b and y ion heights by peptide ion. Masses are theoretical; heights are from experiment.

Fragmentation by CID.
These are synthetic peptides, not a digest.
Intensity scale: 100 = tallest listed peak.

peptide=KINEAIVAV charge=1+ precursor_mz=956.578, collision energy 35
(356.229,1%) (b3+)
(485.272,5%) (b4+)
(556.309,10%) (b5+)
(669.393,46%) (b6+)
(768.461,100%) (b7+)
(839.499,88%) (b8+)

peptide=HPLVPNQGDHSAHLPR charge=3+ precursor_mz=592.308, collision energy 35
(235.119,23%) (b2+)
(272.172,9%) (y2+)
(340.696,9%) (y6++)
(409.225,32%) (y7++)
(466.738,5%) (y8++)
(495.249,9%) (y9++)
(522.315,14%) (y4+)
(544.324,9%) (b5+)
(548.270,18%) (b10++)
(559.279,5%) (y10++)
(664.826,95%) (y12++)
(680.384,14%) (y6+)
(695.834,5%) (b13++)
(714.361,50%) (y13++)
(770.903,95%) (y14++)
(817.443,5%) (y7+)
(819.429,100%) (y15++)
(843.447,9%) (b8+)
(958.474,9%) (b9+)

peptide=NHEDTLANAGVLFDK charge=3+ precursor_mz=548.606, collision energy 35
(191.079,2%) (b3++)
(262.140,4%) (y2+)
(355.659,3%) (b6++)
(375.213,4%) (y7++)
(391.177,19%) (b7++)
(409.208,17%) (y3+)
(432.235,16%) (y8++)
(448.199,22%) (b8++)
(467.753,14%) (y9++)
(483.717,100%) (b9++)
(496.179,1%) (b4+)
(512.228,17%) (b10++)
(522.292,43%) (y4+)
(524.295,4%) (y10++)
(561.762,12%) (b11++)
(597.226,6%) (b5+)
(618.304,26%) (b12++)
(621.361,12%) (y5+)
(678.382,78%) (y6+)
(691.839,16%) (b13++)
(710.310,17%) (b6+)
(749.419,22%) (y7+)
(781.348,15%) (b7+)
(863.462,18%) (y8+)
(895.390,5%) (b8+)
(934.499,4%) (y9+)
(1023.449,3%) (b10+)

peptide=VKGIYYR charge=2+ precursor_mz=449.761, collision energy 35
(228.171,15%) (b2+)
(338.182,2%) (y2+)
(398.276,3%) (b4+)
(400.227,22%) (y6++)
(501.246,11%) (y3+)
(614.330,4%) (y4+)
(671.351,100%) (y5+)
(724.403,1%) (b6+)
(799.446,1%) (y6+)